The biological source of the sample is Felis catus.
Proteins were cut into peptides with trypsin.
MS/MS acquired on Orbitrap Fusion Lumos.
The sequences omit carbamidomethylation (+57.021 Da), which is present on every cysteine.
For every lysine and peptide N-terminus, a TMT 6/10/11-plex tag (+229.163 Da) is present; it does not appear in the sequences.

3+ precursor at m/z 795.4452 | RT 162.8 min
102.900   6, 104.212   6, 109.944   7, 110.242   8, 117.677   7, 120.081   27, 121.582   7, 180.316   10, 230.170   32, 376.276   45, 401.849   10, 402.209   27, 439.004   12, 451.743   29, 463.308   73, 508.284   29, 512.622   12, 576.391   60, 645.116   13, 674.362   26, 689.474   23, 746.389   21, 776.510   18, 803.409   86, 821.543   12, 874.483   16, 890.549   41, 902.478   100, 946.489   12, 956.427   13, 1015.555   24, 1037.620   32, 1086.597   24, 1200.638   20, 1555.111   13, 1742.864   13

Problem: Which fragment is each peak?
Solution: y1 376.28; y2 463.31; y3 576.39; y4 689.47; y5 776.51; y6 890.55; y7 1037.62; b6 746.39; b7 803.41; b8 902.48; b9 1015.56; b10 1086.60; b11 1200.64; a8 874.48; Imm-F 120.08; cleaved tag 230.17

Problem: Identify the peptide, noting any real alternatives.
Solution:
* AGATSEGVLANFFNSLLSK | 0.99

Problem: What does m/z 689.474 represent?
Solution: Assignment for m/z 689.474: y4, i.e. the last 4 residues (LLSK), charge 1+.